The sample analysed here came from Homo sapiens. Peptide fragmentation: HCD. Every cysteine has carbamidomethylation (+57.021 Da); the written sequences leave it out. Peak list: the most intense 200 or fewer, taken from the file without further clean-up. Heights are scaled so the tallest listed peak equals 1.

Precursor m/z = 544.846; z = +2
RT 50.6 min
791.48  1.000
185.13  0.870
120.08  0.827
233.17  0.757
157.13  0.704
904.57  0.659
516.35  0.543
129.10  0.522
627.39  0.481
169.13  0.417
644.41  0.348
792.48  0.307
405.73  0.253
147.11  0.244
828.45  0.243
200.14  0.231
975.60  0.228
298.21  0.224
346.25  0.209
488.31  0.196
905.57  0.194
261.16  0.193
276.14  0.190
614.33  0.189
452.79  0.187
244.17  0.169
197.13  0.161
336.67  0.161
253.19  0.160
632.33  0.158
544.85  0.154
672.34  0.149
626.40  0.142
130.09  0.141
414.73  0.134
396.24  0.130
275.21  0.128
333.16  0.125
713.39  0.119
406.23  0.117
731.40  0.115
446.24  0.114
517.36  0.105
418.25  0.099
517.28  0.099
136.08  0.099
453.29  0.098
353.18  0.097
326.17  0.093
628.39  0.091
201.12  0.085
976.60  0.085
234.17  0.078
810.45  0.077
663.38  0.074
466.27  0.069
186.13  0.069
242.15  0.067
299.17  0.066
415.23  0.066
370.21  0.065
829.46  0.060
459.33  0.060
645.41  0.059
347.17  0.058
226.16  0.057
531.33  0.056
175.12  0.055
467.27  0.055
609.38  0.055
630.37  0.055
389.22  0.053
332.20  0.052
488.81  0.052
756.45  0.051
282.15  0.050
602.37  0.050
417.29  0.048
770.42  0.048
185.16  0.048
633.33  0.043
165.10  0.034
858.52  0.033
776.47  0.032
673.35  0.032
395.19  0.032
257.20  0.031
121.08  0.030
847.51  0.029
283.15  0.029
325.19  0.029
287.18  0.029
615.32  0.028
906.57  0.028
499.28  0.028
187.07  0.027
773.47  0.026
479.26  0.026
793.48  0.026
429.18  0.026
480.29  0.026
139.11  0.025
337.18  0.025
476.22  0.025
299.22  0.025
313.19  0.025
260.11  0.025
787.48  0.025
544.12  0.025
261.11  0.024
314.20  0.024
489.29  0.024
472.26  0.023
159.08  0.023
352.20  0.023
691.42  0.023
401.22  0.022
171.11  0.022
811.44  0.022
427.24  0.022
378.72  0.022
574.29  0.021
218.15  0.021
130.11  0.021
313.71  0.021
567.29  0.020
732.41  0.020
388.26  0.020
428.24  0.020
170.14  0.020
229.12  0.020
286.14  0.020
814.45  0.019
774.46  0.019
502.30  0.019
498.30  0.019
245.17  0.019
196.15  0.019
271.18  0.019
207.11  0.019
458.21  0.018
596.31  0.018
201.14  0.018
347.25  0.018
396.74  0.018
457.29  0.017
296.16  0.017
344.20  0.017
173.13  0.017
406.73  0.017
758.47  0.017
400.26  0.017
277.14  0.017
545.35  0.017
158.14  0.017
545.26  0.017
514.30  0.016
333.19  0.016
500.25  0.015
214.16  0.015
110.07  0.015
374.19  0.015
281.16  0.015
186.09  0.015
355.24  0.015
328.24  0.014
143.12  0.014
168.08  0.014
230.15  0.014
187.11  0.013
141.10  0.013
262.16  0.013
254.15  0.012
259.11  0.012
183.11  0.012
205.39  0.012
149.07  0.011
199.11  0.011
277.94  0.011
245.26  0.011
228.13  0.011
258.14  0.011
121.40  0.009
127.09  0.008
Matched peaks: 147.11 y1 +K, 275.21 y2 +K, 346.25 y3 +A, 459.33 y4 +I, 516.35 y5 +G, 644.41 y6 +Q, 791.48 y7 +F, 396.24 y7++, 904.57 y8 +L, 452.79 y8++, 975.60 y9 +A, 488.31 y9++, 185.13 b2 +LA, 298.21 b3 +L, 630.37 b6 +FQG, 129.10 y1-H2O, 130.09 y1-NH3, 257.20 y2-H2O, 328.24 y3-H2O, 627.39 y6-NH3, 157.13 a2, 602.37 a6, 544.85 parent++, 143.12 int. GI-CO, 171.11 int. GI, 186.09 int. QG, 200.14 int. AK, 233.17 int. LF-CO, 242.15 int. GIA, 261.16 int. LF, 276.14 int. FQ, 299.17 int. QGI, 332.20 int. ALF, 333.16 int. FQG, 370.21 int. QGIA, 389.22 int. LFQ, 446.24 int. LFQG, 120.08 immonium F, 121.08 immonium F iso1, 130.11 y1-H2O iso1, 158.14 a2 iso1, 186.13 b2 iso1, 201.14 int. AK iso1, 234.17 int. LF-CO iso1, 262.16 int. LF iso1, 277.14 int. FQ iso1, 299.22 b3 iso1, 347.25 y3 iso1, 396.74 y7++ iso1, 453.29 y8++ iso1, 488.81 y9++ iso1, 517.36 y5 iso1, 545.35 parent++ iso1, 628.39 y6-NH3 iso1, 792.48 y7 iso1, 793.48 y7 iso2, 905.57 y8 iso1, 906.57 y8 iso2, 976.60 y9 iso1
Call: LALFQGIAKK, confident
Modified residues: none
Molecular formula: C52H89N13O12
Monoisotopic mass: 1087.6754 Da
Share of listed intensity explained: 65%
Bond coverage: 9 of 9
Organism: Homo sapiens
Residues whose order the peaks leave open: none